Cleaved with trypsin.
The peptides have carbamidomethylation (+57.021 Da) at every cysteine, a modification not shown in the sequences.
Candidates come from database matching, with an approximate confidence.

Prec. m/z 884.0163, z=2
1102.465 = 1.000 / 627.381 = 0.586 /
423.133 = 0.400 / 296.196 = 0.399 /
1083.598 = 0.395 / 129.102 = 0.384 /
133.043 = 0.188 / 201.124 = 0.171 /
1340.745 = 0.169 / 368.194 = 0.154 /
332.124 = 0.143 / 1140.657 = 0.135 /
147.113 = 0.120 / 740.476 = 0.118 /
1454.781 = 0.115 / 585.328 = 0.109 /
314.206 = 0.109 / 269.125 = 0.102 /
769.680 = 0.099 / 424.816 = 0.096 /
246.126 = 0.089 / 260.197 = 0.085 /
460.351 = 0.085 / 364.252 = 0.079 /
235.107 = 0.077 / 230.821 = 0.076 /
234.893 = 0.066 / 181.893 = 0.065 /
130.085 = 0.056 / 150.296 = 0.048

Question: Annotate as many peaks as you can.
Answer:
147.113	y1
260.197	y2
627.381	y6
740.476	y7
1083.598	y10
1340.745	y12
201.124	b2
314.206	b3
1140.657	b10
129.102	y1-H2O
130.085	y1-NH3
296.196	b3-H2O
269.125	PNG internal
368.194	PNGV internal

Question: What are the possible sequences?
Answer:
1. LSILEKDDILPNGVIK (0.99)

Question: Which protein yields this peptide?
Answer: Bifunctional DNA-directed RNA polymerase subunit beta-beta' (rpoBC, O25806, Helicobacter pylori), residues 1061 to 1076.

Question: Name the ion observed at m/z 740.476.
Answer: m/z 740.476 = y7; the last 7 residues (LPNGVIK), charge 1+.